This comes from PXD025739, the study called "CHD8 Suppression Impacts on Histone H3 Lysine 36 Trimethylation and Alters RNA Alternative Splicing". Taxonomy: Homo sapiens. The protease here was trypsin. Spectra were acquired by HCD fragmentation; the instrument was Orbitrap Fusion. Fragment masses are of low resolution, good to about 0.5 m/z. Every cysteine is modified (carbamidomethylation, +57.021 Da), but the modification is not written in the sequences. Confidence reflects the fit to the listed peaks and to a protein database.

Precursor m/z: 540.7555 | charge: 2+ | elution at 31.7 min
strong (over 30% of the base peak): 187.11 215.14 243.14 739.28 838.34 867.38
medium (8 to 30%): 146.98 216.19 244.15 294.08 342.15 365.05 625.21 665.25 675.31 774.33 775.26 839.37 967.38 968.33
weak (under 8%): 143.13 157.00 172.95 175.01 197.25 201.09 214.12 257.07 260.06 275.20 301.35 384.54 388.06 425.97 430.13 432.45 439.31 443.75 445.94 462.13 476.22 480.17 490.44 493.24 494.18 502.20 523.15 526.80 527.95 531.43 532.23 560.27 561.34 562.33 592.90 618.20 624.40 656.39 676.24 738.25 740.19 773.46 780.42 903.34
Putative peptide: LEVN[Deamidated]MQAM[Oxidation]K (55%); alternatively LEVNMQ[Deamidated]AM[Oxidation]K (45%)
Too few site-determining ions to place the modification firmly.
Measured neutral mass: 1079.496 Da
Assignments for the leading candidate: 215.14 (a2) | 243.14 (b2) | 838.34 (y7) | 739.28 (y6) | 839.37 (y7 M+1) | 365.05 (y3) | 294.08 (y2) | 967.38 (y8) | 146.98 (y1) | 342.15 (b3) | 968.33 (y8 M+1) | 740.19 (y6 M+1) | 476.22 (y4-NH3) | 560.27 (a5) | 493.24 (y4)